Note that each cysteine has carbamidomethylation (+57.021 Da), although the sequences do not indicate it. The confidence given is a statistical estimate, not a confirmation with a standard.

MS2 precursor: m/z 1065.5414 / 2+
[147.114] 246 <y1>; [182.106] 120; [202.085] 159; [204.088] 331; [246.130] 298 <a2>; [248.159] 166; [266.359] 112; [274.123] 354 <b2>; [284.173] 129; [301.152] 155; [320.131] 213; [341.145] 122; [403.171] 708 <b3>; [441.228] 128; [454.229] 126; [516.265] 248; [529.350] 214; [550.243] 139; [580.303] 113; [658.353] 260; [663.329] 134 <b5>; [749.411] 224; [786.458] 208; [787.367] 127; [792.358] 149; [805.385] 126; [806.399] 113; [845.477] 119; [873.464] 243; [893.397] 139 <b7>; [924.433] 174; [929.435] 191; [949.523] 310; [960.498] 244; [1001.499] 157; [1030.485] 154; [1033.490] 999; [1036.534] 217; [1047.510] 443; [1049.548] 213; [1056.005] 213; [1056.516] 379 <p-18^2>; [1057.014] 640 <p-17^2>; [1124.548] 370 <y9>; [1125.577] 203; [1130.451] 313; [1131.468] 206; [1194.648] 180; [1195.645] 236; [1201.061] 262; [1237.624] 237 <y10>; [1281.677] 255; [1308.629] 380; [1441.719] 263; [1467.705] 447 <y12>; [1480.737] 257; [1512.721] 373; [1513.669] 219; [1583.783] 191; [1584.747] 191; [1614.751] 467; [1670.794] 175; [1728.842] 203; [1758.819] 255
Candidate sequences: {"CLELFTELAEDKENYKK": 0.90}
Theoretical neutral mass: 2129.0351 Da
Mass error: +15.6 ppm
Backbone bonds with an ion: 6 of 16
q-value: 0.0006
Residues whose order the peaks leave open: C1-L2, L4-F5, T6-E7, A9-K16
Another precursor seems to contribute: SNVASSAACSSASSLGLGLAYR (2+), giving 301.152 is b3, 1194.648 is y12, 1281.677 is y13, 1583.783 is y16

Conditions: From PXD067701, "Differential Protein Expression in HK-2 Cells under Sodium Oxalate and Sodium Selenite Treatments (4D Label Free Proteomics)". Species of origin: Homo sapiens. The peptides come from proteins digested with trypsin. Spectra from Q Exactive, fragmentation method HCD.